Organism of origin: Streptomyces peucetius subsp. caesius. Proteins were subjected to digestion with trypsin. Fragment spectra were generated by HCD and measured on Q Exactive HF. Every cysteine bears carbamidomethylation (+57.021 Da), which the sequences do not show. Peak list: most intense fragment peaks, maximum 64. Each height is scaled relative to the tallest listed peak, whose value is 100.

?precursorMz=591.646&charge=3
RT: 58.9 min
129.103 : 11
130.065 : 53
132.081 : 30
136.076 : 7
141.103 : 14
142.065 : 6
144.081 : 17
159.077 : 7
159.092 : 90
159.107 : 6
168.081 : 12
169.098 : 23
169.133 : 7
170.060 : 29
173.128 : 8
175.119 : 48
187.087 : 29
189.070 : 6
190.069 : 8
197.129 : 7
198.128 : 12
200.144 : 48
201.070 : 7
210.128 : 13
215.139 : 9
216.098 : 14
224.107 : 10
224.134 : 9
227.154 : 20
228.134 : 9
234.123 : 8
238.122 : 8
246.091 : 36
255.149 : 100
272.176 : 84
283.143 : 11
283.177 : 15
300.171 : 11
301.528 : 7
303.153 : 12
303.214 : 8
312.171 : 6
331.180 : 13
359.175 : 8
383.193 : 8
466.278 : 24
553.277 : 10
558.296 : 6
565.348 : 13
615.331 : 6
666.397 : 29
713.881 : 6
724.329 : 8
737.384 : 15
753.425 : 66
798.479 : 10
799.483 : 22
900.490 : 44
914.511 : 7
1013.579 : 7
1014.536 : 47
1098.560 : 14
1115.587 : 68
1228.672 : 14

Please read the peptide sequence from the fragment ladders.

Neutral mass 1771.916 Da (precursor m/z 591.646, 3+).

y series, read from the C-terminus, starting from water plus a proton (19.018):
y1 175.119: +156.101 = R
y2 303.214: +128.095 = K
y3 466.278: +163.064 = Y
y4 565.348: +99.070 = V
y5 666.397: +101.049 = T
y6 753.425: +87.028 = S
y7 900.490: +147.065 = F
y8 1014.536: +114.046 = N
y9 1115.587: +101.051 = T
y10 1228.672: +113.085 = L/I
From: last y ion; to: whole peptide (MH+); difference: 544.25 = an unassigned stretch

Reading, N- to C-terminus: <544.25>LTNFSTVYKR (unresolved stretches are given as masses). L is written for L/I.

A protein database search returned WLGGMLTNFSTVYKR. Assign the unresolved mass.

544.25: WLGGM, 544.247 by calculation
Its calculated mass is 1771.908 Da, and the precursor gives 1771.916.

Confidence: almost certain
Fragment assignments: 159.092 -> Imm-W, 272.176 -> a2, 1115.587 -> y9, 753.425 -> y6, 175.119 -> y1, 1014.536 -> y8, 900.490 -> y7, 246.091 -> internal GGM, 666.397 -> y5, 466.278 -> y3, 283.177 -> y4^2, 737.384 -> y13^2, 1228.672 -> y10, 1098.560 -> y9-NH3, 216.098 -> internal TN, 565.348 -> y4, 300.171 -> b2, 215.139 -> internal LT, 228.134 -> internal LGG, 303.214 -> y2, 359.175 -> internal LGGM, 197.129 -> internal LT-H2O, 136.076 -> Imm-Y, 189.070 -> internal GM, 558.296 -> y9^2